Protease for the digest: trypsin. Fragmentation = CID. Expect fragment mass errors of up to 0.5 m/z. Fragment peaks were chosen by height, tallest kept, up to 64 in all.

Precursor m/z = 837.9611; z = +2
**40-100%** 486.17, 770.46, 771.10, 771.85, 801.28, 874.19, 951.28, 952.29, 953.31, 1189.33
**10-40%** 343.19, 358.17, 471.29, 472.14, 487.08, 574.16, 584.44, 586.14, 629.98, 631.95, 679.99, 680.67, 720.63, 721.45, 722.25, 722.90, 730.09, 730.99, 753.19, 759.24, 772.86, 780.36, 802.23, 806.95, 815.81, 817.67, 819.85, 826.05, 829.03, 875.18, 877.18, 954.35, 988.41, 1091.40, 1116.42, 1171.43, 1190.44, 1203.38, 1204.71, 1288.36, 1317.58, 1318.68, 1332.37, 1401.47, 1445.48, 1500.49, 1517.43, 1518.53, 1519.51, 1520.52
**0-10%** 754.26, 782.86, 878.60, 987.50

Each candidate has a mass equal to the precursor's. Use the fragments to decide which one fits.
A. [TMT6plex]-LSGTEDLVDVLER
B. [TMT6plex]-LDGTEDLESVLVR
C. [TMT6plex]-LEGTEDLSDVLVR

[TMT6plex]-LEGTEDLSDVLVR, option C. Matching b and y ions: 5 for A, 8 for B and 15 for C.

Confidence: 99%
Fragment annotation: 343.19 b1+, 472.14 b2+, 486.17 y4+, 487.08 y4+ 13C, 759.24 b5+, 801.28 y7+, 802.23 y7+ 13C, 829.03 prec-H2O++, 874.19 b6+, 875.18 b6+ 13C, 1171.43 b9-H2O+, 1189.33 b9+, 1190.44 b9+ 13C, 1203.38 y11+, 1288.36 b10+, 1332.37 y12+, 1401.47 b11+, 1500.49 b12+